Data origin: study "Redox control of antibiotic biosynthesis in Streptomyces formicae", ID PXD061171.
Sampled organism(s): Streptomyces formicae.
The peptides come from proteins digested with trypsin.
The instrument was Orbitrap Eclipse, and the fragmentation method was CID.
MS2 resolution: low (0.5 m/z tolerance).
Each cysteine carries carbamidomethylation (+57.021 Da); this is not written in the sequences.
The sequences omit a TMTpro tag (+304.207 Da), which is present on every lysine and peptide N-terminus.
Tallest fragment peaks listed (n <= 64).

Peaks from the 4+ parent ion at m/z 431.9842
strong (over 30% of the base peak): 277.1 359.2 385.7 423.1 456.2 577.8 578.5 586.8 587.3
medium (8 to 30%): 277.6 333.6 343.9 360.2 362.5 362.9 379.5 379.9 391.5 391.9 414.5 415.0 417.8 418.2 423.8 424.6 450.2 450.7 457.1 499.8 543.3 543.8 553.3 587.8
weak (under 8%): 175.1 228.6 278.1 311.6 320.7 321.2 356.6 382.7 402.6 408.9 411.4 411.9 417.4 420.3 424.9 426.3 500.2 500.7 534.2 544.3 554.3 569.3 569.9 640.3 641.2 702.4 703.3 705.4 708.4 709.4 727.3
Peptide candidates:
* RDWHVSSPPPSR [very strong]
Mods: only the fixed ones
Molecular formula: C70[13C]7H118N22[15N]2O21
Mass error: -0.1 ppm
Intensity explained: 37%
Cleavages seen: 7 of 11
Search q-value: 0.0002
Measured neutral mass: 1723.908 Da
Order not shown by the fragments: R1-H4, P10-S11
Labelled peaks: 175.1 y1 | 277.1 y5^2+ | 320.7 y6^2+ | 359.2 y3 | 360.2 y3 isotope | 450.2 b4^2+ | 456.2 y4 | 457.1 y4 isotope | 499.8 b5^2+ | 543.3 b6^2+ | 553.3 y5 | 554.3 y5 isotope | 577.8 b7-H2O^2+ | 586.8 b7^2+ | 640.3 y6 | 727.3 y7